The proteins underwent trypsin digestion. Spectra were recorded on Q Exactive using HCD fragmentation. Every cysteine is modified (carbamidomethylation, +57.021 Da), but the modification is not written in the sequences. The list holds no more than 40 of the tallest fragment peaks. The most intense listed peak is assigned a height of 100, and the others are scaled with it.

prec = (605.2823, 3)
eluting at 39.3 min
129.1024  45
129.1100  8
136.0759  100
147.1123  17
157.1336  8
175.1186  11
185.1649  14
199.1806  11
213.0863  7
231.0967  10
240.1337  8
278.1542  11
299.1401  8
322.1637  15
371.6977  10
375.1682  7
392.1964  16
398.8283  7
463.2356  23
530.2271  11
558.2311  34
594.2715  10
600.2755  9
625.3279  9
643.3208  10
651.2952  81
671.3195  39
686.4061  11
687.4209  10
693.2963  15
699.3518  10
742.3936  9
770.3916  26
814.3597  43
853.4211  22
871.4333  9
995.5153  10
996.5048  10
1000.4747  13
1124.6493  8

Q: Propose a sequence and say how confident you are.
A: AN[+0.9840]AHYIVTEYGMANMK [95%]

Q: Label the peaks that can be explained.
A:
- 129.1024: y1-H2O+
- 136.0759: imm(Y)
- 147.1123: y1+
- 213.0863: internal-TE-H2O
- 231.0967: internal-TE
- 278.1542: y2+
- 375.1682: y3-NH3+
- 392.1964: y3+
- 463.2356: y4+
- 558.2311: b5+
- 594.2715: y5+
- 643.3208: a6+
- 651.2952: y6+
- 671.3195: b6+
- 742.3936: a7+
- 770.3916: b7+
- 814.3597: y7+
- 853.4211: b8-H2O+
- 871.4333: b8+
- 1000.4747: b9+